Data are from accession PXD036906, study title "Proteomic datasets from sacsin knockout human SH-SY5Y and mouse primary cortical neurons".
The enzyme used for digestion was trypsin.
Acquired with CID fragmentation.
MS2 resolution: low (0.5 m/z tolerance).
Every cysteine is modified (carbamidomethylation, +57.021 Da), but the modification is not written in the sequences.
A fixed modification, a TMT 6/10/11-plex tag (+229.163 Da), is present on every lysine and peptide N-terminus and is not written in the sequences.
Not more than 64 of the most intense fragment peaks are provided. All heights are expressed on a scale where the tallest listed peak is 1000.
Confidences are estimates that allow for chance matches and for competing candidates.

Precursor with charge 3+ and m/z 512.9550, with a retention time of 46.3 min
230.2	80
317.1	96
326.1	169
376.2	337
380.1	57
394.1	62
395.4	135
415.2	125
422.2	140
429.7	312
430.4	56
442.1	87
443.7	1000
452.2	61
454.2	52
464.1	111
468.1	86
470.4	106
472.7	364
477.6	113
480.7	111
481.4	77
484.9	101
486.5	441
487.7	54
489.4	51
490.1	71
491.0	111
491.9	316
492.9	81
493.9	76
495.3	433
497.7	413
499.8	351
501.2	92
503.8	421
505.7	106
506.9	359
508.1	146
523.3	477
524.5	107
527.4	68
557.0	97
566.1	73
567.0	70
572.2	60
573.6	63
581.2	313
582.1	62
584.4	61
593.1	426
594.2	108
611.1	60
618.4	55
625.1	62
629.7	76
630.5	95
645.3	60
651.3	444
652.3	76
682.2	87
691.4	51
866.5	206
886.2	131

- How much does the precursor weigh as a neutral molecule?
  From (m/z − 1.00728) × 3 we get 1535.843 Da.

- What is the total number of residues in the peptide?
  Its length is 9 residues.

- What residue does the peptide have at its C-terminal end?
  Lysine [K].

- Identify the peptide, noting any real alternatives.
  SEM(ox)PPVQFK
Confidence: 98%
Other contenders: -

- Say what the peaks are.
  y1 = 376.2, y2 = 523.3, y3 = 651.3, y3²⁺ = 326.1, y6²⁺ = 472.7, b1 = 317.1, b3 = 593.1, b5²⁺ = 394.1, b6 = 886.2, b6²⁺ = 443.7, b8²⁺ = 581.2, b8-H2O²⁺ = 572.2, precursor-H2O³⁺ = 506.9, b3 13C = 594.2, y3 13C = 652.3

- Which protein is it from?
  Rap1 GTPase-GDP dissociation stimulator 1 (Rap1gds1, E9Q912), residues 413 to 421 (not unique: other genes encoding it, 1).

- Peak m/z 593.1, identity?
  mz=593.1; ion=b3; description=the first 3 residues (SEM), charge 1+

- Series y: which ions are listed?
  y1, y2, y3 and y6.